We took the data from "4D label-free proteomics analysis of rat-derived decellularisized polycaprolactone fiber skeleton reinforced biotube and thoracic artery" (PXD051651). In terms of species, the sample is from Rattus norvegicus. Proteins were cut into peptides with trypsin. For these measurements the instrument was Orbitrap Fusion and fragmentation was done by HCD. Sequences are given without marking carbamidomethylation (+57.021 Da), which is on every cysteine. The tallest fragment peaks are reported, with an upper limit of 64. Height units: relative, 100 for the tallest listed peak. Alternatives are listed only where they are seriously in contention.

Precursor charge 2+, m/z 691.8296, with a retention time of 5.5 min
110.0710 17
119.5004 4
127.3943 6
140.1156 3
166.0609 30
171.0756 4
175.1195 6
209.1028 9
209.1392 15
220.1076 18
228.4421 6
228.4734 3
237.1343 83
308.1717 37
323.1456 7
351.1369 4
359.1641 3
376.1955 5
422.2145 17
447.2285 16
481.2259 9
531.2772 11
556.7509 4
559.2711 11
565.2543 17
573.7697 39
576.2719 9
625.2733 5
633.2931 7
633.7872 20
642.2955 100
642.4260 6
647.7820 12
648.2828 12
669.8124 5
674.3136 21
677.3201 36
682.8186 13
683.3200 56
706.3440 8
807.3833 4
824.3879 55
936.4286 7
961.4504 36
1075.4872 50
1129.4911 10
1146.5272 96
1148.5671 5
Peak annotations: 175.1195 y1 +R | 376.1955 y4 +GGS | 447.2285 y5 +A | 576.2719 y6 +E | 677.3201 y7 +T | 824.3879 y8 +F | 961.4504 y9 +H | 481.2259 y9^2 | 1075.4872 y10 +N | 1146.5272 y11 +A | 573.7697 y11^2 | 642.2955 y12^2 +H | 237.1343 b2 +VH | 308.1717 b3 +A | 422.2145 b4 +N | 559.2711 b5 +H | 706.3440 b6 +F | 807.3833 b7 +T | 936.4286 b8 +E | 359.1641 y4-17 | 1129.4911 y11-17 | 565.2543 y11-17^2 | 633.2931 y12-18^2 | 633.7872 y12-17^2 | 209.1392 a2 | 531.2772 a5 | 682.8186 precursor-18^2 | 683.3200 precursor-17^2 | 209.1028 int(HA) | 323.1456 int(HAN) | 110.0710 immonium H
Best candidate: VHANHFTEAGGSR
P(correct): 99%
Other candidates: none
Modifications: none
Theoretical neutral mass: 1381.6487 Da
Mass error: -2.9 ppm
Termini: one end was not made by the enzyme
Residues whose order the peaks leave open: G10-S12